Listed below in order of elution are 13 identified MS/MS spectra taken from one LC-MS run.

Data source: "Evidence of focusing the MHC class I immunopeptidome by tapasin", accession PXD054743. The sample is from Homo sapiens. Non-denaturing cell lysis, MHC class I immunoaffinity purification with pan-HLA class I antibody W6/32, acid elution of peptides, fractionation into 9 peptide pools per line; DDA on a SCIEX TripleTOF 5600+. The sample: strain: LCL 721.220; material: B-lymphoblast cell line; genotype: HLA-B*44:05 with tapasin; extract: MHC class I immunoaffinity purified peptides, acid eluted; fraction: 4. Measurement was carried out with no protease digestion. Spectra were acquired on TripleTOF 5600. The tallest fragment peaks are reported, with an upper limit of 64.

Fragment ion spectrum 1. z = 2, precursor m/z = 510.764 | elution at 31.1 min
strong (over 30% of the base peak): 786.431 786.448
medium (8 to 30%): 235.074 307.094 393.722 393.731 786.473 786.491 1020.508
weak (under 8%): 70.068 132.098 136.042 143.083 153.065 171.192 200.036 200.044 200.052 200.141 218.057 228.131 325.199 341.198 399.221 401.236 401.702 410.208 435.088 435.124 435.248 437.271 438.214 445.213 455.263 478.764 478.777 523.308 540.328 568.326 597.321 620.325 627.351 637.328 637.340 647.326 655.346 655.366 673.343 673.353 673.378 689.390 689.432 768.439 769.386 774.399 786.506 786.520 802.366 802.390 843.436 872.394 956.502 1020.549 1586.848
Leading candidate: SM(ox)PSRNLSL
Match probability: 0.99
Runners-up: none close
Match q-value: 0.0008
From protein: Endothelial cell-selective adhesion molecule (ESAM, Q96AP7)
Protein's organism: Homo sapiens
Fragment assignments:
* 70.068 = imm P
* 235.074 = b2
* 393.731 = y7 2+
* 401.702 = b7 2+
* 445.213 = b8 2+
* 478.764 = p-CH4SO 2+
* 689.390 = y6
* 768.439 = y7-H2O
* 774.399 = a7
* 786.448 = y7
* 802.390 = b7
* 872.394 = b8-NH3

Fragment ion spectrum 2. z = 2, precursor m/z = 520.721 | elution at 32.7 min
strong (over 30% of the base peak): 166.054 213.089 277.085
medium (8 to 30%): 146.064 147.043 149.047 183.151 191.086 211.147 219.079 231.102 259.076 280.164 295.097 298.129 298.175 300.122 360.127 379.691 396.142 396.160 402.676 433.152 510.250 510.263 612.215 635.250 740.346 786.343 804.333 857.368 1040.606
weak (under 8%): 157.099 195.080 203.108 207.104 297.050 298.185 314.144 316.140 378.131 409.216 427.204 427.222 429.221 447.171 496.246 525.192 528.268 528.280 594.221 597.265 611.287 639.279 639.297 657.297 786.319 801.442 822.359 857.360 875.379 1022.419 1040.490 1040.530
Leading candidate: MSPLSETEM(ox)
Match probability: 0.99
Runners-up: none close
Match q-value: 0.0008
From protein: Microtubule-associated protein 4 (MAP4, P27816)
Protein's organism: Homo sapiens
Fragment assignments:
* 166.054 = y1
* 191.086 = a2
* 219.079 = b2
* 277.085 = y2-H2O
* 280.164 = SPL-H2O internal
* 295.097 = y2
* 298.175 = SPL internal
* 378.131 = y3-H2O
* 396.142 = y3
* 427.222 = PLSE internal
* 429.221 = b4
* 447.171 = SETE internal
* 525.192 = y4
* 528.268 = PLSET internal
* 612.215 = y5
* 804.333 = y7-H2O
* 822.359 = y7
* 857.368 = b8-H2O
* 875.379 = b8

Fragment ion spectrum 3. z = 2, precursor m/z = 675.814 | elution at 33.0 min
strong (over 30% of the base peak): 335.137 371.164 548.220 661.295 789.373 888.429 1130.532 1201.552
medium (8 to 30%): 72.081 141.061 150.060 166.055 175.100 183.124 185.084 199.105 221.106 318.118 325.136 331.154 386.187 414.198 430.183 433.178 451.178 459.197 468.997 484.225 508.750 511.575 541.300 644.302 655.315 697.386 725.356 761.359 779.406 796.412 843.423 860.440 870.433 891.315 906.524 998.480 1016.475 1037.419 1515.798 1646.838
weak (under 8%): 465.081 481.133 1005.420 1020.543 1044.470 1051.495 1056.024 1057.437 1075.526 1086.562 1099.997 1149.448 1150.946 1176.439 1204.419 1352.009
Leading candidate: REM(ox)DLQVQNAM
Match probability: 0.99
Runners-up: none close
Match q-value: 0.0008
From protein: Inhibitor of growth protein 3 (ING3, Q9NXR8)
Protein's organism: Homo sapiens
Fragment assignments:
* 72.081 = imm V
* 150.060 = y1
* 318.118 = y3-NH3
* 331.154 = b5 2+
* 335.137 = y3
* 433.178 = b3
* 508.750 = b8 2+
* 548.220 = b4
* 661.295 = b5
* 725.356 = b6-CH4SO
* 789.373 = b6
* 870.433 = b7-H2O
* 888.429 = b7
* 998.480 = b8-H2O
* 1016.475 = b8
* 1130.532 = b9
* 1201.552 = b10

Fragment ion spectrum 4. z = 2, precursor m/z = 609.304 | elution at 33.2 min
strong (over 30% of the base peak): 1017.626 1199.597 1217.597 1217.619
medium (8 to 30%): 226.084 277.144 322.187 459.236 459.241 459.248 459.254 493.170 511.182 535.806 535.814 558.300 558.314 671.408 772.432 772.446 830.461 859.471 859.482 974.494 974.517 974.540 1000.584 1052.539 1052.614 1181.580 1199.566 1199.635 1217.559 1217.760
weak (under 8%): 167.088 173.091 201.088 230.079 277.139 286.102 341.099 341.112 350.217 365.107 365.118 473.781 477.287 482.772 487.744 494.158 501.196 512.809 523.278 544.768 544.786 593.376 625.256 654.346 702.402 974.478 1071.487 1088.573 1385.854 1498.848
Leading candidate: ENDSTLVHRF
Match probability: 0.99
Runners-up: none close
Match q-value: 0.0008
From protein: E3 ubiquitin-protein ligase MYCBP2 (MYCBP2, O75592)
Protein's organism: Homo sapiens
Fragment assignments:
* 226.084 = b2-H2O
* 322.187 = y2
* 341.112 = b3-H2O
* 459.248 = y3
* 544.786 = y9 2+
* 558.314 = y4
* 671.408 = y5
* 772.446 = y6
* 859.482 = y7
* 974.494 = y8
* 1217.597 = p

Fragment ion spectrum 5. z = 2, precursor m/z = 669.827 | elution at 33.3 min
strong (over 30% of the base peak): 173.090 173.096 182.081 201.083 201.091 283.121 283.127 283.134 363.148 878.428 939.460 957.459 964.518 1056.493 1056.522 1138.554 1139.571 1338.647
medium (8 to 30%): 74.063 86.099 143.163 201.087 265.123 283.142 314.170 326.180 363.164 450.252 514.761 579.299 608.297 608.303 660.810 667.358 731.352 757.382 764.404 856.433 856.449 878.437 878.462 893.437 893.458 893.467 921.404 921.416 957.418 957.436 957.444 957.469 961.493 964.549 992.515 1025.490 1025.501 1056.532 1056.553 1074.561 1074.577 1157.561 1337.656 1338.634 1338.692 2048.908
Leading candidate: AELM(ox)NRPEVTY
Match probability: 0.99
Runners-up: none close
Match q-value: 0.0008
From protein: CD82 antigen (CD82, P27701)
Protein's organism: Homo sapiens
Fragment assignments:
* 173.090 = a2
* 182.081 = y1
* 201.087 = b2
* 265.123 = y2-H2O
* 283.127 = y2
* 314.170 = b3
* 608.297 = y5
* 660.810 = p-H2O 2+
* 731.352 = b6
* 764.404 = y6
* 878.437 = y7
* 957.444 = b8
* 992.515 = b9-CH4SO
* 1056.522 = b9
* 1074.561 = y9-CH4SO
* 1138.554 = y9
* 1157.561 = b10
* 1338.634 = p

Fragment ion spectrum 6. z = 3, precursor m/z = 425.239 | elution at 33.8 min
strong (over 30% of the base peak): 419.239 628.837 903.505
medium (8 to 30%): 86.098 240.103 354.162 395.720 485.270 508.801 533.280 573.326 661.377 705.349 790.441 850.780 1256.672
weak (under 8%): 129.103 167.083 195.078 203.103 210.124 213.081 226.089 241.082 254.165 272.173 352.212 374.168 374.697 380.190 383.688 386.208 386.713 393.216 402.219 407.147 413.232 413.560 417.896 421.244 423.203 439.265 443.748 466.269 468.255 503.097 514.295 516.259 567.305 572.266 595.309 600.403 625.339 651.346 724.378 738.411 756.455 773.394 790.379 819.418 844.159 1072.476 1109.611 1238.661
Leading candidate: QEILEKNPRF
Match probability: 0.99
Runners-up: none close
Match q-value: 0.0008
From protein: YEATS domain-containing protein 2 (YEATS2, Q9ULM3)
Protein's organism: Homo sapiens
Fragment assignments:
* 86.098 = imm L/I
* 210.124 = y3 2+
* 241.082 = b2-NH3
* 354.162 = b3-NH3
* 386.713 = y6-H2O 2+
* 395.720 = y6 2+
* 402.219 = y3-NH3
* 419.239 = y3
* 443.748 = y7-NH3 2+
* 466.269 = b4-H2O
* 485.270 = LEKN internal
* 508.801 = y8 2+
* 516.259 = y4-NH3
* 533.280 = y4
* 573.326 = y9 2+
* 595.309 = b5-H2O
* 661.377 = y5
* 724.378 = b6-NH3
* 773.394 = y6-NH3
* 903.505 = y7

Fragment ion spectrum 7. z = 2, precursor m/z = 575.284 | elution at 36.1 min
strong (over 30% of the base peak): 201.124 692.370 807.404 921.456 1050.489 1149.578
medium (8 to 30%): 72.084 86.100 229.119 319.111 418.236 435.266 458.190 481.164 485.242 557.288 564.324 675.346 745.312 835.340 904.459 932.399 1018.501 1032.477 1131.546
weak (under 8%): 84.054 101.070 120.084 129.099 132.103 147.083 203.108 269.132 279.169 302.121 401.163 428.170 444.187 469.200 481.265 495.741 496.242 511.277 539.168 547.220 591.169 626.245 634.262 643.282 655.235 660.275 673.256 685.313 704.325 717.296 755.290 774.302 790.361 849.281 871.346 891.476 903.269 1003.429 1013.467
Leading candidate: VENDQERFL
Match probability: 0.99
Runners-up: none close
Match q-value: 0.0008
From protein: Protein transport protein Sec24C (SEC24C, P53992)
Protein's organism: Homo sapiens
Fragment assignments:
* 101.070 = imm Q
* 132.103 = y1
* 201.124 = a2
* 229.119 = b2
* 279.169 = y2
* 435.266 = y3
* 458.190 = b4
* 564.324 = y4
* 675.346 = y5-NH3
* 692.370 = y5
* 790.361 = y6-NH3
* 807.404 = y6
* 921.456 = y7
* 1032.477 = y8-H2O
* 1050.489 = y8

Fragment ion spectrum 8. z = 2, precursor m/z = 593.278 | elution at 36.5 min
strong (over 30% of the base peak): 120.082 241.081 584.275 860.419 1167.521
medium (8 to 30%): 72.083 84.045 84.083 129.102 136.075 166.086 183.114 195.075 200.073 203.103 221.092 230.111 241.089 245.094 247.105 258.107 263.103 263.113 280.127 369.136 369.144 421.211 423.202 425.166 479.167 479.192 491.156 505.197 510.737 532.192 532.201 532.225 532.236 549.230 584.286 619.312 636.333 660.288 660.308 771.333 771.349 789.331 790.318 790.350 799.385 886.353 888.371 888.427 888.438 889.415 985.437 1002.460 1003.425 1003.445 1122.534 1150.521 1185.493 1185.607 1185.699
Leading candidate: QEEYKEVNF
Match probability: 0.99
Runners-up: none close
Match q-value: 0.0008
From protein: Targeting protein for Xklp2 (TPX2, Q9ULW0)
Protein's organism: Homo sapiens
Fragment assignments:
* 72.083 = imm V
* 84.045 = imm E-H2O
* 120.082 = imm F
* 136.075 = imm Y
* 166.086 = y1
* 230.111 = a2
* 241.081 = b2-NH3
* 258.107 = b2
* 263.103 = y2-NH3
* 280.127 = y2
* 369.144 = b3-H2O
* 510.737 = b8 2+
* 532.201 = b4-H2O
* 584.275 = p-H2O 2+
* 619.312 = y5-NH3
* 636.333 = y5
* 660.308 = b5-H2O
* 789.331 = b6-H2O
* 790.318 = b6-NH3
* 799.385 = y6
* 1002.460 = b8-H2O
* 1003.445 = b8-NH3

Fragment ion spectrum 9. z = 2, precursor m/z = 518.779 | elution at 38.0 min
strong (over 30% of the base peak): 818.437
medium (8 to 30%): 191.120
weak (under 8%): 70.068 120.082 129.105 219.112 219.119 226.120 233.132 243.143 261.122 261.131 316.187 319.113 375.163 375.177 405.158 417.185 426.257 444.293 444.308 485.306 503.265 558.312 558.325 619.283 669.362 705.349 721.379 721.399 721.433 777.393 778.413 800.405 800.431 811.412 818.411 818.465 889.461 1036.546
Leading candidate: FAPYNKPSL
Match probability: 0.99
Runners-up: none close
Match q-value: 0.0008
From protein: Probable E3 ubiquitin-protein ligase DTX2 (DTX2, Q86UW9)
Protein's organism: Homo sapiens
Fragment assignments:
* 70.068 = imm P
* 120.082 = imm F
* 191.120 = a2
* 219.112 = b2
* 243.143 = NK internal
* 261.122 = PY internal
* 316.187 = y3
* 375.163 = PYN internal
* 558.325 = y5
* 721.379 = b6
* 800.405 = b7-H2O
* 800.431 = y7-H2O
* 818.411 = b7
* 818.437 = y7
* 889.461 = y8
* 1036.546 = p

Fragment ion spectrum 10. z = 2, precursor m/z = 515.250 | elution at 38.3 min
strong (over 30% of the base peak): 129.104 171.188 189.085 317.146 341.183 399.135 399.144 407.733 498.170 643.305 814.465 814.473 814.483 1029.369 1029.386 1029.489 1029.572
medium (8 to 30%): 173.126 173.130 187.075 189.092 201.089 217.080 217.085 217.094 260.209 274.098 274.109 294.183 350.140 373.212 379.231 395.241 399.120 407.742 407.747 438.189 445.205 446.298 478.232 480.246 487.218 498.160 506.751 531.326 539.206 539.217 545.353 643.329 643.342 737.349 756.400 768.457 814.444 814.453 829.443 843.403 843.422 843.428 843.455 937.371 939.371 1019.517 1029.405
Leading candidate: GESIYGEKF
Match probability: 0.90
Runners-up: none close
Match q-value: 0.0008
From protein: Peptidyl-prolyl cis-trans isomerase D (PPID, Q08752)
Protein's organism: Homo sapiens
Fragment assignments:
* 187.075 = b2
* 274.098 = b3
* 294.183 = y2
* 478.232 = y8-NH3 2+
* 480.246 = y4
* 643.305 = y5
* 756.400 = y6
* 843.422 = y7
* 1029.489 = p

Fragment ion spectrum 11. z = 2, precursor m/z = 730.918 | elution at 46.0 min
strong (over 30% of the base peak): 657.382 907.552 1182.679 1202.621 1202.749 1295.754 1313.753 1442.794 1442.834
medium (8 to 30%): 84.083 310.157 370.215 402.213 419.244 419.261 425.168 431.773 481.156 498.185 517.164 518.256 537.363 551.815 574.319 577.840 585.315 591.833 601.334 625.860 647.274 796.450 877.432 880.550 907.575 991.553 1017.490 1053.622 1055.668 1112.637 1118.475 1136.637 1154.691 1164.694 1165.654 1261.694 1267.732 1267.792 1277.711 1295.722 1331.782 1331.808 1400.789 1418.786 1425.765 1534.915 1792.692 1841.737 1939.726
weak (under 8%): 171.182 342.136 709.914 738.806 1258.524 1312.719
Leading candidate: EELRRKIQELF
Match probability: 0.98
Runners-up: none close
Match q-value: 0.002
From protein: E3 ubiquitin-protein ligase UHRF1 (UHRF1, Q96T88)
Protein's organism: Homo sapiens
Fragment assignments:
* 518.256 = y4-H2O
* 591.833 = b9 2+
* 657.382 = y10-H2O 2+
* 907.552 = b7-H2O
* 1053.622 = b8
* 1165.654 = b9-NH3
* 1182.679 = b9
* 1202.749 = y9
* 1277.711 = b10-H2O
* 1295.754 = b10
* 1313.753 = y10-H2O
* 1331.782 = y10

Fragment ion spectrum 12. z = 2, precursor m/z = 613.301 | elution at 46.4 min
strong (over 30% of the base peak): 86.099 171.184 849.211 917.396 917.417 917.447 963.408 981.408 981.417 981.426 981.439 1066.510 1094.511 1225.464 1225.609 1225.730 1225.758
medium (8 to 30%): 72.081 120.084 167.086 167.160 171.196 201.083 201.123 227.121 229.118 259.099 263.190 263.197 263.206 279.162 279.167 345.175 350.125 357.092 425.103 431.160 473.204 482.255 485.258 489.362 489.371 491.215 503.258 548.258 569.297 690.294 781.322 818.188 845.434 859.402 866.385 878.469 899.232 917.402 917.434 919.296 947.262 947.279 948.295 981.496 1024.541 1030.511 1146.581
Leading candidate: AEM(ox)QRFSDLL
Match probability: 0.98
Runners-up: none close
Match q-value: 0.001
From protein: CREB/ATF bZIP transcription factor (CREBZF, Q9NS37)
Protein's organism: Homo sapiens
Fragment assignments:
* 86.099 = imm L/I
* 201.083 = b2
* 491.215 = b8 2+
* 866.385 = b7
* 878.469 = y7
* 917.417 = b8-CH4SO
* 963.408 = b8-H2O
* 981.408 = b8
* 1094.511 = b9

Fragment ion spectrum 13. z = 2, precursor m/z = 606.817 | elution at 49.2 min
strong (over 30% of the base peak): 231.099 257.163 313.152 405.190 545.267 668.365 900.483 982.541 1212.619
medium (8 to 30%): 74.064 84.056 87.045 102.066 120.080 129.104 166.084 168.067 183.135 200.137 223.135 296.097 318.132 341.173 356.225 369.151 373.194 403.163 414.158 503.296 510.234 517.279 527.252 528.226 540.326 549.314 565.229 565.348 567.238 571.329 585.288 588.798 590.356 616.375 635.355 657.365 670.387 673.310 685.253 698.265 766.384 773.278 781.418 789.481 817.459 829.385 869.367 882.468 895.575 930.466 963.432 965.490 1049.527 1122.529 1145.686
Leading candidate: TESNLGAKVFF
Match probability: 0.99
Runners-up: none close
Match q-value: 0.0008
From protein: Large ribosomal subunit protein mL46 (MRPL46, Q9H2W6)
Protein's organism: Homo sapiens
Fragment assignments:
* 120.080 = imm F
* 166.084 = y1
* 231.099 = b2
* 257.163 = GAK internal
* 313.152 = y2
* 318.132 = b3
* 414.158 = b4-H2O
* 527.252 = b5-H2O
* 528.226 = b5-NH3
* 540.326 = y4
* 545.267 = b5
* 668.365 = y6
* 673.310 = b7
* 882.468 = b9-H2O
* 900.483 = b9
* 965.490 = y9-NH3
* 982.541 = y9